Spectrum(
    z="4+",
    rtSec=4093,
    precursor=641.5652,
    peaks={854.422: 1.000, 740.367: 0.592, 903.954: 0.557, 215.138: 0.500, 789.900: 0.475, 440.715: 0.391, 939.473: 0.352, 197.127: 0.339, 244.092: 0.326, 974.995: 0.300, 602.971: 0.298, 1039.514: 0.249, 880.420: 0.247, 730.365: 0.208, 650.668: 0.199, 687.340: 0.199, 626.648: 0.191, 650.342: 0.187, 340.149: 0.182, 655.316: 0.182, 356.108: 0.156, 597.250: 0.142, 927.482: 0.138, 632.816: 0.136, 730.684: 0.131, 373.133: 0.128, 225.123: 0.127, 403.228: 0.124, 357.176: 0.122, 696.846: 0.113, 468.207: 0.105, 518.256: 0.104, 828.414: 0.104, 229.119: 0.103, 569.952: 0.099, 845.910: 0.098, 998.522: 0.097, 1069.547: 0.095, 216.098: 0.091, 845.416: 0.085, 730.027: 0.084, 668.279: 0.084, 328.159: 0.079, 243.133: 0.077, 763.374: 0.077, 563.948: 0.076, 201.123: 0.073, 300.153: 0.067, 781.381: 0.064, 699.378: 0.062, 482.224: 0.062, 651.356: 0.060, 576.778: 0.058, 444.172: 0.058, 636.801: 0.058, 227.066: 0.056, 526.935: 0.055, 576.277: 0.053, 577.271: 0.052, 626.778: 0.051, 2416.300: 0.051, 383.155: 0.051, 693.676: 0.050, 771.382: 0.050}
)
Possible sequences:
  EIDQEAAVEVSQLRDPQHDLDR 0.99
Modifications: none; Molecular formula: C106H171N33O41; Monoisotopic mass: 2562.2310 Da; Mass error: +0.3 ppm; Intensity explained: 75%; Backbone bonds with an ion: 15 of 21; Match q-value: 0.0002; Residues whose order the peaks leave open: E1-I2, D3-Q4, R14-D15, P16-Q17, L20-R22
Peak identities: y14++ at 854.422, y12++ at 740.367, y15++ at 903.954, a2 at 215.138, y13++ at 789.900, y7++ at 440.715, y16++ at 939.473, int. DQ at 244.092, y17++ at 974.995, y15+++ at 602.971, y18++ at 1039.514, y7 at 880.420, y16+++ at 626.648, b3-H2O at 340.149, y5 at 655.316, b5-H2O at 597.250, y10++ at 632.816, int. DQE at 373.133, b2-H2O at 225.123, y3 at 403.228, int. IDQ at 357.176, y11++ at 696.846, b4-H2O at 468.207, y4 at 518.256, int. ID at 229.119, y14+++ at 569.952, y14-NH3++ at 845.910, int. SQ at 216.098, y14-H2O++ at 845.416, b6-H2O at 668.279, y5++ at 328.159, b2 at 243.133, int. ID-CO at 201.123, int. AVE at 300.153, y13-NH3++ at 781.381, y9++ isotope at 576.778, int. DQEA at 444.172, y13+++ at 526.935, y9++ at 576.277

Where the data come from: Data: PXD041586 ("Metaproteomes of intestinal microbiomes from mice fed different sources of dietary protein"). Fecal pellets bead-beaten in SDT buffer, FASP with trypsin digestion; 600 ng peptides on 75 cm C18 EASY-Spray column, 140-min gradient, Q Exactive HF data-dependent acquisition; spectral counting. Protease used: trypsin. Measured on Q Exactive HF (HCD).